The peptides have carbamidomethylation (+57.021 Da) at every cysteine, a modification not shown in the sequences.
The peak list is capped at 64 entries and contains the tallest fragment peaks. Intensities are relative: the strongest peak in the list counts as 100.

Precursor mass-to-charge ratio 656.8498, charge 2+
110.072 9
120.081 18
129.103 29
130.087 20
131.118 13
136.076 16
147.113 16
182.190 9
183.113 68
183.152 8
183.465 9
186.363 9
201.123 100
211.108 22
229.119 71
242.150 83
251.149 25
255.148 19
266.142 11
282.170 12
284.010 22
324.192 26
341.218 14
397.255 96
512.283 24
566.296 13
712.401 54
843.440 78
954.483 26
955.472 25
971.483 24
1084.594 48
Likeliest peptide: EVLQMTVDHLK (99%)
Theoretical neutral mass: 1311.6857 Da; Explained intensity: 65%; Taxon: Homo sapiens; Precursor neutral mass: 1311.685 Da
Fragment annotation: a2 at 201.12 | y3 at 397.26 | int LQ at 242.15 | y7 at 843.44 | b2 at 229.12 | y6 at 712.40 | y1-18 at 129.10 | b3-18 at 324.19 | int HL at 251.15 | y4 at 512.28 | b2-18 at 211.11 | y1-17 at 130.09 | y1 at 147.11 | int VLQ at 341.22 | H immonium at 110.07

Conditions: Source organism: Homo sapiens. Tandem mass spectra were obtained by HCD.